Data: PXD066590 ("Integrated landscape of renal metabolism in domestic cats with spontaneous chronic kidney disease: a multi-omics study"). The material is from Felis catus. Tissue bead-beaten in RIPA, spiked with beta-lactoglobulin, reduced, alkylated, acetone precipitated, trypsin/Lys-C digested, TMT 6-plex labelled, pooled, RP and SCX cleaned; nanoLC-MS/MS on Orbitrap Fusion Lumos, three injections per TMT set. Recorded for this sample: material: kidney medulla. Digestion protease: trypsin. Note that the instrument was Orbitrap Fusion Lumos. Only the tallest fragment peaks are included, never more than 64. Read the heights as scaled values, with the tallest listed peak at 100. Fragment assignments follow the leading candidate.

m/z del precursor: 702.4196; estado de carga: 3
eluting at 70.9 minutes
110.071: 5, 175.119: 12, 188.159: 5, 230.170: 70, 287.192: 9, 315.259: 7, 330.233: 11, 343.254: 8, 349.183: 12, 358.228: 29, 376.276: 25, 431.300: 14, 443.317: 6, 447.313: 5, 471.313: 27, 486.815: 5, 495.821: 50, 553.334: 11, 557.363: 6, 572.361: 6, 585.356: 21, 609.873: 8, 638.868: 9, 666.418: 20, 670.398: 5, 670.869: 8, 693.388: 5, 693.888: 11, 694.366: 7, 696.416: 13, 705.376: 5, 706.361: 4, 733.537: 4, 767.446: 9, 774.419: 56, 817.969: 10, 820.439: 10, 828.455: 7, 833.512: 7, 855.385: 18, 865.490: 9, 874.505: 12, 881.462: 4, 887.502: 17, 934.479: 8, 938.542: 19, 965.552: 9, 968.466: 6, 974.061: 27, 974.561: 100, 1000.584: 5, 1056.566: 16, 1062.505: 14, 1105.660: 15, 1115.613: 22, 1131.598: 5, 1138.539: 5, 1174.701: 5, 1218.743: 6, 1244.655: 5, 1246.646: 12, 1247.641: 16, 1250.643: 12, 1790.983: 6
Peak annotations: y1 +K(tmt) = 376.276; y2 +K(tmt) = 733.537; y3++ +Q = 431.300; y4++ +E = 495.821; y5 +D = 1105.660; y5++ = 553.334; y6 +I = 1218.743; y6++ = 609.873; y7++ +I = 666.418; y9++ +SD = 767.446; y10++ +T = 817.969; y11++ +L = 874.505; b1 +(tmt)-G = 287.192; b2 +A = 358.228; b3 +L = 471.313; b4 +T = 572.361; b6 +SD = 774.419; b7 +I = 887.502; b8 +I = 1000.584; b9 +D = 1115.613; b10 +E = 1244.655; b12++ +QK(tmt) = 865.490; y4-H2O++ = 486.815; a2 = 330.233; a3 = 443.317; precursor-H2O+++ = 696.416; tag ion = 230.170
Peptide: (tmt)-GALTSDIIDEQK(tmt)K(tmt) - high
Mods: a TMT 6/10/11-plex tag on the N-terminus, a TMT 6/10/11-plex tag on K12 and a TMT 6/10/11-plex tag on K13 | Formula: C84[13C]12H164N19[15N]3O29 | Theoretical neutral mass: 2104.2348 Da | Species: Felis catus | Neutral mass: 2104.237 Da
Likely interfering peptide: (tmt)-INQGWLDSSR (2+), giving y1 = 175.119; y3 = 349.183; b3 = 585.356; b5 = 828.455; b7 = 1056.566